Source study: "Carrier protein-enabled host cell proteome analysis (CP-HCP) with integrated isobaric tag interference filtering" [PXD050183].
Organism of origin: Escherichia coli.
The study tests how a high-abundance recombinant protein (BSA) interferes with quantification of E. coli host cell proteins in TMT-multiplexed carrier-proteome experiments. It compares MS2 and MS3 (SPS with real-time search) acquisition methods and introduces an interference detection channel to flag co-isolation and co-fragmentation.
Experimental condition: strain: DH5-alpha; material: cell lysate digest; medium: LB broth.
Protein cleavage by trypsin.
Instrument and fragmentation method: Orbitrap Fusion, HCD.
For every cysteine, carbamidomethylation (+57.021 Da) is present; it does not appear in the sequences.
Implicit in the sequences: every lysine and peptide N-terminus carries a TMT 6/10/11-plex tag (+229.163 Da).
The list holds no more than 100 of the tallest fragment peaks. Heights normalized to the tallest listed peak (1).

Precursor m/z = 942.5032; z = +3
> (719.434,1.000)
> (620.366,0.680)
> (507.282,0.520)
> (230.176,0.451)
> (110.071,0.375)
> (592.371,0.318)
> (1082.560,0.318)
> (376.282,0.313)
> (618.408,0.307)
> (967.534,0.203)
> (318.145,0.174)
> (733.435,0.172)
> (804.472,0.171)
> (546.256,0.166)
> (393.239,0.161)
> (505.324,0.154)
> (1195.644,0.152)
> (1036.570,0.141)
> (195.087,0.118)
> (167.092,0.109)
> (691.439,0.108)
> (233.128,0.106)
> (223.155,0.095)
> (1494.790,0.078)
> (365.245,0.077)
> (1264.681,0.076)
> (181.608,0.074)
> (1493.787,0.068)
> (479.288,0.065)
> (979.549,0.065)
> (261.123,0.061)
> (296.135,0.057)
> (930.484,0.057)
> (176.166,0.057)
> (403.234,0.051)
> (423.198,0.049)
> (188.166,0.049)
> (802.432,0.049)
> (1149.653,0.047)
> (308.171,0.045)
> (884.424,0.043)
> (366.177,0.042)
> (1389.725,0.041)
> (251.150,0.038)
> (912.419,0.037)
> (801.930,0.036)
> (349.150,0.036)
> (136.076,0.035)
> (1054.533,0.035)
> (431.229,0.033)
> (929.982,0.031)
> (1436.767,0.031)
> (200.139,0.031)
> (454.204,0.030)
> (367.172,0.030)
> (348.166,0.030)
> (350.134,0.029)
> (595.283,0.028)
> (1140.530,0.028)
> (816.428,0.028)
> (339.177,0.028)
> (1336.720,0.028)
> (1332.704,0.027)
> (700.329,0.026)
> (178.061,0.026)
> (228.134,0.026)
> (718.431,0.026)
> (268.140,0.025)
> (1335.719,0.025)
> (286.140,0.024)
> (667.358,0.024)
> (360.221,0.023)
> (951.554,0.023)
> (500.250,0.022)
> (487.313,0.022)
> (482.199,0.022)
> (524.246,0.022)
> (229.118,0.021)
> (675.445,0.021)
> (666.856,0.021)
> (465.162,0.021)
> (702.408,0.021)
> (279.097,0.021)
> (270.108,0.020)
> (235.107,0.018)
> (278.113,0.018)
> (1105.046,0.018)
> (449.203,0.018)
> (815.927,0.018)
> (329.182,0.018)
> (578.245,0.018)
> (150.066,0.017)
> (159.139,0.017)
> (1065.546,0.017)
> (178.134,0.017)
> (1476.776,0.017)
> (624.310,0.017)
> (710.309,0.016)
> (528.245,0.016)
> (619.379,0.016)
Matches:
1. YNIVPYGIDATGHIDYADLEK	very high
PTMs: only the fixed ones
Intensity explained: 83%
Cleavages seen: 19 of 20
Order not fixed by the main ion series: P5-Y6
Fragment assignments:
m/z 110.071: imm H
m/z 136.076: imm Y
m/z 167.092: internal GH-CO
m/z 195.087: internal GH
m/z 200.139: internal NI-CO
m/z 223.155: internal HI-CO
m/z 228.134: internal NI
m/z 229.118: internal ID
m/z 233.128: internal PY-CO
m/z 235.107: internal YA
m/z 251.150: internal HI
m/z 261.123: internal PY
m/z 279.097: internal DY
m/z 286.140: internal GID
m/z 296.135: internal TGH
m/z 308.171: internal GHI
m/z 318.145: internal PYG
m/z 350.134: internal DYA
m/z 365.245: a1
m/z 366.177: internal HID
m/z 367.172: internal ATGH
m/z 376.282: y1
m/z 393.239: b1
m/z 423.198: internal GHID
m/z 431.229: internal PYGI
m/z 449.203: internal YGID
m/z 465.162: internal DYAD
m/z 479.288: a2
m/z 487.313: y2-H2O
m/z 505.324: y2
m/z 507.282: b2
m/z 546.256: internal PYGID
m/z 592.371: a3
m/z 618.408: y3
m/z 620.366: b3
m/z 666.856: y9++
m/z 667.358: y9++ isotope
m/z 691.439: a4
m/z 702.408: b4-NH3
m/z 719.434: b4
m/z 733.435: y4
m/z 804.472: y5
m/z 815.927: b13++
m/z 816.428: b13++ isotope
m/z 929.982: b15++
m/z 930.484: b15++ isotope
m/z 951.554: a6
m/z 967.534: y6
m/z 979.549: b6
m/z 1036.570: b7
m/z 1082.560: y7
m/z 1149.653: b8
m/z 1195.644: y8
m/z 1264.681: b9
m/z 1332.704: y9
m/z 1335.719: b10
m/z 1336.720: b10 isotope
m/z 1389.725: y10
m/z 1436.767: b11
m/z 1476.776: b12-NH3
m/z 1493.787: b12
m/z 1494.790: b12 isotope